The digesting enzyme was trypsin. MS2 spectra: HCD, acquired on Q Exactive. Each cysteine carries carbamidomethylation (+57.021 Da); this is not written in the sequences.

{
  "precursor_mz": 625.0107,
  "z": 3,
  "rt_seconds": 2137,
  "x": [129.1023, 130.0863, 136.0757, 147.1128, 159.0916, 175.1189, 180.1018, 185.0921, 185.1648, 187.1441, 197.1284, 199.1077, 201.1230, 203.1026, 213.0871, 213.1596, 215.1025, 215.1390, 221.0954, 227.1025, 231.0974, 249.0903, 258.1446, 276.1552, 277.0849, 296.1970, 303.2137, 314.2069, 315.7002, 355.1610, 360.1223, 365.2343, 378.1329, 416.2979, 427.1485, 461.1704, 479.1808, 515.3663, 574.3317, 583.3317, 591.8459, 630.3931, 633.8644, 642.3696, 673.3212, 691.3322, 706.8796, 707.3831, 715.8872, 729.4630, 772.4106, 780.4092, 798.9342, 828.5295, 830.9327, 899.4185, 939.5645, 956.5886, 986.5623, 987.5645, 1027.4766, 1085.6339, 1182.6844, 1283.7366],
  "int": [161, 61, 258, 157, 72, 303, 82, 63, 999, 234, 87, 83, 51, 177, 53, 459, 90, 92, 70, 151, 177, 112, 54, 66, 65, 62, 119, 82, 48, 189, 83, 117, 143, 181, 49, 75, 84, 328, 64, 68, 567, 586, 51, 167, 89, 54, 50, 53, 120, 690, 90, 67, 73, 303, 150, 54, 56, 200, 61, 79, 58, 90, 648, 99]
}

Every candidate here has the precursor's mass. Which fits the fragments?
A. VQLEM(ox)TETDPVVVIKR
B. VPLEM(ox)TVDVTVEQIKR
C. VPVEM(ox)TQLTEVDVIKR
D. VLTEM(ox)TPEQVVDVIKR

Answer: D, VLTEM(ox)TPEQVVDVIKR.

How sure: 0.99
Ion assignments:
| m/z | ion |
|---|---|
| 185.1648 | a2 |
| 729.4630 | y6 |
| 1182.6844 | y10 |
| 630.3931 | y5 |
| 591.8459 | y10 2+ |
| 213.1596 | b2 |
| 515.3663 | y4 |
| 175.1189 | y1 |
| 828.5295 | y7 |
| 187.1441 | int. LT-CO |
| 956.5886 | y8 |
| 355.1610 | int. PEQ |
| 416.2979 | y3 |
| 203.1026 | int. TE-CO |
| 231.0974 | int. TE |
| 642.3696 | y11 2+ |
| 227.1025 | int. PE |
| 830.9327 | y14 2+ |
| 378.1329 | int. TEM(ox) |
| 715.8872 | y12 2+ |
| 303.2137 | y2 |
| 365.2343 | y6 2+ |
| 249.0903 | int. M(ox)T |
| 1283.7366 | y11 |
| 215.1390 | int. LT |
| 1085.6339 | y9 |
| 215.1025 | int. VD |
| 673.3212 | b6-H2O |
| 197.1284 | int. LT-H2O |
| 479.1808 | int. TEM(ox)T |
| 199.1077 | int. TP |
| 360.1223 | int. TEM(ox)-H2O |
| 314.2069 | b3 |
| 798.9342 | y14-CH4SO 2+ |
| 221.0954 | int. M(ox)T-CO |
| 583.3317 | y10-NH3 2+ |
| 780.4092 | y13 2+ |
| 277.0849 | int. EM(ox) |
| 296.1970 | b3-H2O |
| 1027.4766 | b9-H2O |
| 939.5645 | y8-NH3 |
| 899.4185 | b8-H2O |
| 691.3322 | b6 |
| 707.3831 | y12-H2O 2+ iso1 |
| 213.0871 | int. TE-H2O |
| 706.8796 | y12-H2O 2+ |
| 315.7002 | y5 2+ |